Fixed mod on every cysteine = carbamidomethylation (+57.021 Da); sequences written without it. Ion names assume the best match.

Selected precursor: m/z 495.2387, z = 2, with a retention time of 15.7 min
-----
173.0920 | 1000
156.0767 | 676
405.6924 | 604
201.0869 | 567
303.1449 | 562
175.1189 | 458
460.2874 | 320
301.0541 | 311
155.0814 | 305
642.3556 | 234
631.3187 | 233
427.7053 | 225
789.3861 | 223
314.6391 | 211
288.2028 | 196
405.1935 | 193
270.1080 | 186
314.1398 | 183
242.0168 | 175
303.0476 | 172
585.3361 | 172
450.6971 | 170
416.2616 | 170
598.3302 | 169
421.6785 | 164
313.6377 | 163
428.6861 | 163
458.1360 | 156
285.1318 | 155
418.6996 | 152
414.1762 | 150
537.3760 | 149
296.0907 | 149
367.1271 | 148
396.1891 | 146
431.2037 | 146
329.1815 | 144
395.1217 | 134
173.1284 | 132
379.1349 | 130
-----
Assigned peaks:
ion	m/z
y1	156.0767
y2	303.1449
y3	431.2037
y5	631.3187
y7	789.3861
b2	201.0869
y2-18	285.1318
y3-17	414.1762
b3-18	270.1080
a2	173.0920
int SLQ	329.1815
Possible peptides:
#1 AESASLQFH 99%
Molecular formula: C43H64N12O15; Error: +1.5 ppm; Backbone bonds with an ion: 5 of 8; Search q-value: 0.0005; Protein match: NACHT, LRR and PYD domains-containing protein 13 (NLRP13, Q86W25); Protein positions: 626-634; Protein's organism: Homo sapiens; Observed mass: 988.463 Da

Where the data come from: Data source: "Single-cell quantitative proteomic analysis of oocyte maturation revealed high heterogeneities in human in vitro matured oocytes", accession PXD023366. Derived from Homo sapiens. Recorded for this sample: material: oocyte (single cell); time: metaphase II; treatment: in vitro maturation. Protein digestion was performed with trypsin. Fragmentation was carried out by HCD, with Q Exactive HF as the instrument.